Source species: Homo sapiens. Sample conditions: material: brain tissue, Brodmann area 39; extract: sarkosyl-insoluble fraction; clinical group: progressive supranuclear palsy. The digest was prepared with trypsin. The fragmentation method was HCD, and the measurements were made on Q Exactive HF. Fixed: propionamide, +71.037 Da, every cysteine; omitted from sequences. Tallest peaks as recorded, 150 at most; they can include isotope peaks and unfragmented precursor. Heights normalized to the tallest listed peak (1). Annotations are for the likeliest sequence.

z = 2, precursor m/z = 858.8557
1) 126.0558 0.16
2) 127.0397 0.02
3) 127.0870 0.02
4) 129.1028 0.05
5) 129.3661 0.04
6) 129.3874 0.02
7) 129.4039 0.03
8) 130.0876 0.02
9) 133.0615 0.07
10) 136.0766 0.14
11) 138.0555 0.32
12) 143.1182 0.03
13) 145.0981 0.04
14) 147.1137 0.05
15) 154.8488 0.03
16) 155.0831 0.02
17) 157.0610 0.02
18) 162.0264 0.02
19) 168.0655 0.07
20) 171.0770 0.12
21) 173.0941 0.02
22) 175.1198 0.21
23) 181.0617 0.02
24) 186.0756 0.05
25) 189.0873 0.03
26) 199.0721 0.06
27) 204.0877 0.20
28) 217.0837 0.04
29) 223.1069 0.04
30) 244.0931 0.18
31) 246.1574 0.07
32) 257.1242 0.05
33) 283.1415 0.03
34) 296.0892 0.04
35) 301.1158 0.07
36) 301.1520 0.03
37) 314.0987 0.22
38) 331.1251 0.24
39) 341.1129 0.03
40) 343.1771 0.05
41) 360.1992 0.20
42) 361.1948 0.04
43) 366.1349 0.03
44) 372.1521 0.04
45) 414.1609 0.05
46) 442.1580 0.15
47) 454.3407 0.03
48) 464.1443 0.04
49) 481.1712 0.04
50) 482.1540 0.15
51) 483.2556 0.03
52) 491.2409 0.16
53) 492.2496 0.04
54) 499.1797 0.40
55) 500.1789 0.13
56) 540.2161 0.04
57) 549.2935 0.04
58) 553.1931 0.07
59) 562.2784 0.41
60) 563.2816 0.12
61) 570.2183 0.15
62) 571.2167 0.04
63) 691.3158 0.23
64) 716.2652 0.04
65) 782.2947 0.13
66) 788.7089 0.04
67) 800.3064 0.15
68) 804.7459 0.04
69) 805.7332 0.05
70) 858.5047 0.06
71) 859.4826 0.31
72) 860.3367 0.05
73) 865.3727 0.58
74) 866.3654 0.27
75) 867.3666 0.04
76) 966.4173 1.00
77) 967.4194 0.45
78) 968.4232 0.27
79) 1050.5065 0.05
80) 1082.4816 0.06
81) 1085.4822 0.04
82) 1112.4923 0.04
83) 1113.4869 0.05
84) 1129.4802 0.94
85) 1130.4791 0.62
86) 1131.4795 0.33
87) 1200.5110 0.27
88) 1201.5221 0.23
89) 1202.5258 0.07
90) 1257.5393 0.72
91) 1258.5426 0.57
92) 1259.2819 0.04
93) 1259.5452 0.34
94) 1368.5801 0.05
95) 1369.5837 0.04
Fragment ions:
- y1 +R, 175.1198
- y2 +A, 246.1574
- y3 +N, 360.1992
- y4 +M, 491.2409
- y5 +A, 562.2784
- y6 +E, 691.3158
- y7 +C, 865.3727
- y8 +T, 966.4173
- y9 +Y, 1129.4802
- y10 +A, 1200.5110
- y11 +G, 1257.5393
- b2 +ES, 217.0837
- y3-NH3, 343.1771
- y12-NH3, 1368.5801
- b2-H2O, 199.0721
- b3-H2O, 314.0987
- b4-H2O, 442.1580
- b5-H2O, 499.1797
- b6-H2O, 570.2183
- a2, 189.0873
- DQ internal, 244.0931
- QGA internal, 257.1242
- DQG internal, 301.1158
- SDQ internal, 331.1251
- DQGA internal, 372.1521
- imm Y, 136.0766
- b5-H2O isotope, 500.1789
- y5 isotope, 563.2816
- b6-H2O isotope, 571.2167
- y8 isotope, 967.4194
- y8 2nd isotope, 968.4232
- y9 isotope, 1130.4791
- y9 2nd isotope, 1131.4795
- y10 isotope, 1201.5221
- y10 2nd isotope, 1202.5258
- y11 isotope, 1258.5426
- y11 2nd isotope, 1259.5452
- y12-NH3 isotope, 1369.5837
Top candidate: ESDQGAYTCEAMNAR
P(correct): 0.99
Mods: only the fixed ones
Formula: C67H105N21O28S2
Calculated mass: 1715.6879 Da
Error: +5.2 ppm
Bonds covered: 12 of 14
Species: Homo sapiens
Neutral mass: 1715.697 Da